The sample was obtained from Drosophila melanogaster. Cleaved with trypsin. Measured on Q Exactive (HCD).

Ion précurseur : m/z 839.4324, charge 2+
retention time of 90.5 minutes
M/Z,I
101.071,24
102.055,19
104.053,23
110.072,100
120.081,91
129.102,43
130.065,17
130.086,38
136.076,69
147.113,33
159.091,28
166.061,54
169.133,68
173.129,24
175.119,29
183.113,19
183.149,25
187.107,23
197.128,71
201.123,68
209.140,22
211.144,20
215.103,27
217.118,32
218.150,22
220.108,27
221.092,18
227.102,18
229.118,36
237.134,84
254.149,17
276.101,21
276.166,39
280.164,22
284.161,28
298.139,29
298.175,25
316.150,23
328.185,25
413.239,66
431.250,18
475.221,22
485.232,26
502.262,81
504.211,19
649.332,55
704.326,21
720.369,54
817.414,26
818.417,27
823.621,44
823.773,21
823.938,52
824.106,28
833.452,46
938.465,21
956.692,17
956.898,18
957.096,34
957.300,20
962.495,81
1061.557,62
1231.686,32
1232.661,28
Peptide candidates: {"DISMGLVELAFPETR": "99%"}
Elemental formula: C74H120N18O24S | Calculated monoisotopic mass: 1676.8444 Da | Precursor mass error: +3.5 ppm | Matched intensity: 38% | Stretches of unproven order: D1-I2, M4-G5, P12-E13
Matched peaks: imm(E) = 102.055, imm(M) = 104.053, imm(F) = 120.081, y1 = 175.119, a2 = 201.123, b2 = 229.118, SMG internal = 276.101, y2 = 276.166, b3-H2O = 298.139, b3 = 316.150, VELA internal = 413.239, FPET internal = 475.221, y4-NH3 = 485.232, y4 = 502.262, b5 = 504.211, y5 = 649.332, y6 = 720.369, y7 = 833.452, y8 = 962.495, y9 = 1061.557